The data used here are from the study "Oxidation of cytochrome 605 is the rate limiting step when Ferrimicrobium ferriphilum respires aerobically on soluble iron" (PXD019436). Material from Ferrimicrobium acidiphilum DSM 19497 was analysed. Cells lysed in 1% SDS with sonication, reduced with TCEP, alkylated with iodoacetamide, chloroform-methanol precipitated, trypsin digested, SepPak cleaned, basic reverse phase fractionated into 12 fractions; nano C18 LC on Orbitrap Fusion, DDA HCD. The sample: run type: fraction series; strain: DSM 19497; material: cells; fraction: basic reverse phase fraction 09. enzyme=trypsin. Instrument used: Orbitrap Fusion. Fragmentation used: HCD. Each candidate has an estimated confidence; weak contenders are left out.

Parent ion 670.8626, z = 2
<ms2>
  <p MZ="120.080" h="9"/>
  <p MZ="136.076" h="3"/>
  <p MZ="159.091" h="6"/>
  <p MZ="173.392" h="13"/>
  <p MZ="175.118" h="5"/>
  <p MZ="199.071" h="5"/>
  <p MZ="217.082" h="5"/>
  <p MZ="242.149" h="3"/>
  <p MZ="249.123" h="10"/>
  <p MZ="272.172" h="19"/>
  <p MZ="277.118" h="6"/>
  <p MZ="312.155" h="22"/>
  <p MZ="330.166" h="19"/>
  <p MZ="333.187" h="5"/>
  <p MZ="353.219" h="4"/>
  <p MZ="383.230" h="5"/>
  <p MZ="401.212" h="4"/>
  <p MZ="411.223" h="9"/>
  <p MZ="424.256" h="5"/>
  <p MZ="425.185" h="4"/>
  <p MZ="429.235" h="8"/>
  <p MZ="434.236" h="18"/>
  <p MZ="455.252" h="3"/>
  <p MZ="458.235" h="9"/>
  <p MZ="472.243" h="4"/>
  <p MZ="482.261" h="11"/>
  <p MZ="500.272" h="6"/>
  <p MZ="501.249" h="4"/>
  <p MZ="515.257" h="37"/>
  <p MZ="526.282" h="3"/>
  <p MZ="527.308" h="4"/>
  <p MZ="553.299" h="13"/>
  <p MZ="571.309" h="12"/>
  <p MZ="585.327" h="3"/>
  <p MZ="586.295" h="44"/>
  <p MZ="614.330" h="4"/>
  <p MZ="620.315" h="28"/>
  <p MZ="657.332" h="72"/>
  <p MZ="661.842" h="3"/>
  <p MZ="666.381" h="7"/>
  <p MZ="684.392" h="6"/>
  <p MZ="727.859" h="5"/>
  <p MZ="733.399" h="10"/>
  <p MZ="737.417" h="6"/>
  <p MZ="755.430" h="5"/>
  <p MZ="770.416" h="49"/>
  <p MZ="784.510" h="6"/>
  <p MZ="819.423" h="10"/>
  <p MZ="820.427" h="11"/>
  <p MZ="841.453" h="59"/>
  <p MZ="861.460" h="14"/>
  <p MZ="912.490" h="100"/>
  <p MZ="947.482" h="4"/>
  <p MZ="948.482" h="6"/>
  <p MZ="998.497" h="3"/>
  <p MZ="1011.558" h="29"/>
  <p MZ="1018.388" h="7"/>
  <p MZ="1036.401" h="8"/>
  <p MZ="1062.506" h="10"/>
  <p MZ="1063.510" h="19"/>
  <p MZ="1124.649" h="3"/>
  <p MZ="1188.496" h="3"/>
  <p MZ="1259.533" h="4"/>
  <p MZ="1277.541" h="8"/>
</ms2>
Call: ESLVAALAAGGEPR
Match probability: 0.99
Calculated mass: 1339.7096 Da
Intensity explained: 67%
Cleavages seen: 12 of 13
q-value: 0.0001
Protein's organism: Ferrimicrobium acidiphilum
Stretches of unproven order: E1-S2
What each peak is: y1 (175.12), b2-H2O (199.07), b2 (217.08), internal VAA (242.15), y2 (272.17), b3-H2O (312.16), b3 (330.17), y3 (401.21), b4-H2O (411.22), b4 (429.24), y4 (458.24), b5-H2O (482.26), b5 (500.27), y5 (515.26), b6-H2O (553.30), b6 (571.31), y6 (586.30), y7 (657.33), b7-H2O (666.38), b7 (684.39), b8-H2O (737.42), b8 (755.43), y8 (770.42), y9 (841.45), y10 (912.49), y11 (1011.56), y12 (1124.65)